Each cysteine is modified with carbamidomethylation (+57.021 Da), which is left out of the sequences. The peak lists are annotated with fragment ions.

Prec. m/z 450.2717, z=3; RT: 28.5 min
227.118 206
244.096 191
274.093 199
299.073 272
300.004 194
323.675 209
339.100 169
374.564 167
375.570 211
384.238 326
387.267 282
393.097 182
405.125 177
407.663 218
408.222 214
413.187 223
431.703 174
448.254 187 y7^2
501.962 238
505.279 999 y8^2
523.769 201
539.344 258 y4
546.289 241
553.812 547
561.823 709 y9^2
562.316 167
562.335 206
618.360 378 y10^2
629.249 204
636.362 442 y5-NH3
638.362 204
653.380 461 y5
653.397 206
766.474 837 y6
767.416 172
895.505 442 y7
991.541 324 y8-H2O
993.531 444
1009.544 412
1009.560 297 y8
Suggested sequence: LLINELNHRVK
Match confidence: secure, 99%
PTMs: none | Matched intensity: 44% | Bond coverage: 7 of 10 | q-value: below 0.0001 | Measured neutral mass: 1347.793 Da

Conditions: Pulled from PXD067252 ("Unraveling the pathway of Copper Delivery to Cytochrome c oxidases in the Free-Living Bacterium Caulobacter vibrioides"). The sample is from Caulobacter vibrioides NA1000. Sample conditions: strain: NA1000; material: whole cells. Cleaved with trypsin. Measured on timsTOF Pro.